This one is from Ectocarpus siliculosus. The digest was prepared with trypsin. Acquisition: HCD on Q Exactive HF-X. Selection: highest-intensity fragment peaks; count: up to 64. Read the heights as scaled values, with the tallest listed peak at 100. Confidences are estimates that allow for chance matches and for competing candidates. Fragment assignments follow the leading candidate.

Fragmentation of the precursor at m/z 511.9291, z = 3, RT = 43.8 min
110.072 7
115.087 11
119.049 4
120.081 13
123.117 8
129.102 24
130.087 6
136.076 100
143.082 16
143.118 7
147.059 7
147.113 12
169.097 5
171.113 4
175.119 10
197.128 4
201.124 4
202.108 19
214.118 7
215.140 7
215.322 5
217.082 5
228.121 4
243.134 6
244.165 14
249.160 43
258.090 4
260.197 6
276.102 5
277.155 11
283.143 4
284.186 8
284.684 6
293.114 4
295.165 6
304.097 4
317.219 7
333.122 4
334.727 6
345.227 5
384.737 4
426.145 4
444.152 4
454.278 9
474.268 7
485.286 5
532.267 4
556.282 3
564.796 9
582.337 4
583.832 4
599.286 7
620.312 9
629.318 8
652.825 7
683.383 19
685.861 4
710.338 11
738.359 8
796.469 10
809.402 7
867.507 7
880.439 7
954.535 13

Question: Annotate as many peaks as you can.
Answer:
147.113	y1 +K
260.197	y2 +L
317.219	y3 +G
454.278	y4 +H
582.337	y5 +Q
683.383	y6 +T
796.469	y7 +L
867.507	y8 +A
954.535	y9 +S
564.796	y10^2 +C(pam)
629.318	y11^2 +E
685.861	y12^2 +L
277.155	b2 +YL
129.102	y1-H2O
130.087	y1-NH3
556.282	y10-NH3^2
620.312	y11-H2O^2
249.160	a2
143.118	GL-CO internal
171.113	GL internal
197.128	LT-H2O internal
215.140	LT internal
243.134	LE internal
276.102	EC(pam)-CO internal
304.097	EC(pam) internal
333.122	C(pam)SA internal
110.072	immonium H
136.076	immonium Y

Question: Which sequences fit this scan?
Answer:
  YLEC(pam)SALTQHGLK (0.90)

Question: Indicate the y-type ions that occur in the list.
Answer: y1, y2, y3, y4, y5, y6, y7, y8, y9, y10, y11 and y12.

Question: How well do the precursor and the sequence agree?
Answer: Computed m/z 511.9292, giving -0.2 ppm error.